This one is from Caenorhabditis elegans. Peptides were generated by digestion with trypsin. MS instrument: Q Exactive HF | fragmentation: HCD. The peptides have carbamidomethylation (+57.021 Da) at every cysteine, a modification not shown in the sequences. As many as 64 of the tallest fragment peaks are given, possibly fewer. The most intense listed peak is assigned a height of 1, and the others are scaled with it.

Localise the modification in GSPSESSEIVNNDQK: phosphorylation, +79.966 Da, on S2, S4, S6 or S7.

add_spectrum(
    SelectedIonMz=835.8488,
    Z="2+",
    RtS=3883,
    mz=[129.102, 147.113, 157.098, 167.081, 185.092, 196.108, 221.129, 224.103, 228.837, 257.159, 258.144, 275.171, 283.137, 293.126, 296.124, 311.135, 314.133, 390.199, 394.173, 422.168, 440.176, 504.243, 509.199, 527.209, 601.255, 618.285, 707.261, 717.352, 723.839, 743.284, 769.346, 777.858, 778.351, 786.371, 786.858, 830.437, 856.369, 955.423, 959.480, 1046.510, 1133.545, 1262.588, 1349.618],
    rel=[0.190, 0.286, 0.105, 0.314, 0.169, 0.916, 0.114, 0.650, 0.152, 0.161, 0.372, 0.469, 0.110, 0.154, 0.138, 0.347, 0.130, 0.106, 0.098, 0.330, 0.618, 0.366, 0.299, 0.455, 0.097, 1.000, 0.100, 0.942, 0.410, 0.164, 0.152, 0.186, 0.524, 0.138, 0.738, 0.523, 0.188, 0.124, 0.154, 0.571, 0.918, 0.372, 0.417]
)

It is S2, and not S4, that fits y13(2+) at 723.839 and y12 at 1349.618. y13(2+) at 723.839, y10 at 1133.545 and y12 at 1349.618 can be matched with the modification on S2, but not with it on S6. S2, not S7, is consistent with y9 at 1046.510, y10 at 1133.545 and y12 at 1349.618. Position of the modification: S2. Written out: GS(+79.97)PSESSEIVNNDQK.

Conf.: high
Fragment matches: 129.102 [y1-H2O], 147.113 [y1], 157.098 [int PS-CO], 167.081 [int PS-H2O], 185.092 [int PS], 224.103 [b3-H3PO4], 257.159 [y2-H2O], 258.144 [y2-NH3], 275.171 [y2], 296.124 [int PSE-H2O], 311.135 [b4-H3PO4], 314.133 [int PSE], 390.199 [y3], 440.176 [b5-H3PO4], 504.243 [y4], 527.209 [b6-H3PO4], 601.255 [y5-NH3], 618.285 [y5], 717.352 [y6], 723.839 [y13(2+)], 743.284 [b8-H3PO4], 786.858 [precursor-H3PO4(2+)], 830.437 [y7], 856.369 [b9-H3PO4], 959.480 [y8], 1046.510 [y9], 1133.545 [y10], 1262.588 [y11], 1349.618 [y12]